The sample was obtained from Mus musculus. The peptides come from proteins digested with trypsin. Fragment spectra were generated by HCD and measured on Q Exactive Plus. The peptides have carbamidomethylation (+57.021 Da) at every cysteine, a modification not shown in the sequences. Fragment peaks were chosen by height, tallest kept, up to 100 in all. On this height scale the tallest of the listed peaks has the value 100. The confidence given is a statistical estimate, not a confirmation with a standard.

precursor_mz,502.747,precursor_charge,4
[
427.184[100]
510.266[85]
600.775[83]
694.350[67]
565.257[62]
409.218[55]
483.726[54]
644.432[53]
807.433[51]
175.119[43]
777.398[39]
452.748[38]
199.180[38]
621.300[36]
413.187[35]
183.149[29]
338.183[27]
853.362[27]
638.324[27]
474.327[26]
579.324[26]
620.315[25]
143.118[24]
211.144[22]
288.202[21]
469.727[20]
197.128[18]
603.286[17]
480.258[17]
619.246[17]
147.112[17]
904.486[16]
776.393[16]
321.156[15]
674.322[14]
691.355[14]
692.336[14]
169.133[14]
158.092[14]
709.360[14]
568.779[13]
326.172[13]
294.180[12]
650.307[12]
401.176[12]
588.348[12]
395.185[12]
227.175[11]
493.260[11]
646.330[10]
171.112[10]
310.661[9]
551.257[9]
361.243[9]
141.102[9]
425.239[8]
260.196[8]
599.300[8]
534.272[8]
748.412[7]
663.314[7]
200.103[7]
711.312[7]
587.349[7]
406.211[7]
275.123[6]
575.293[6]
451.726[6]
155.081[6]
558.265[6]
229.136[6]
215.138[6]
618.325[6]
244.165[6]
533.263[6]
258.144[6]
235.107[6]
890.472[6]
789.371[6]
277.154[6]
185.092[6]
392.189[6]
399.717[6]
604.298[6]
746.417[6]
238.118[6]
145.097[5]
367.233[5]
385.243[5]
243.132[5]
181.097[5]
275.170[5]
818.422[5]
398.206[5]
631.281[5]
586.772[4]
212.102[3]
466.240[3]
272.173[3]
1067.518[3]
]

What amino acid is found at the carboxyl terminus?
Arginine (R)

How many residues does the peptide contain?
A total of 17 residues.

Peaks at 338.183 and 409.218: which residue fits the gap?
The residue mass of alanine (A) is 71.037, which matches the gap of 71.035.

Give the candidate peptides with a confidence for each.
- REDM(ox)APHIYAVAQTAYR (high)

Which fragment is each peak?
m/z 143.12: internal AV-28
m/z 158.09: y1-17
m/z 171.11: internal AV
m/z 175.12: y1
m/z 200.10: internal AQ
m/z 235.11: internal YA
m/z 277.15: internal IY
m/z 310.66: y5-18^2
m/z 321.16: y2-17
m/z 338.18: y2
m/z 392.19: y3-17
m/z 401.18: b3
m/z 409.22: y3
m/z 427.18: b7^2
m/z 483.73: b8^2
m/z 510.27: y4
m/z 565.26: b9^2
m/z 600.78: b10^2
m/z 619.25: b5
m/z 620.32: y5-18
m/z 621.30: y5-17
m/z 638.32: y5
m/z 650.31: b11^2
m/z 691.36: y6-18
m/z 692.34: y6-17
m/z 709.36: y6
m/z 853.36: b7
Apparently also in the isolation window: VPLDVAYAR, 2+, precursor 502.28. Ions: b2 197.13, b4 425.24, y4 480.26, y5 579.32, y6 694.35, y7 807.43, y8 904.49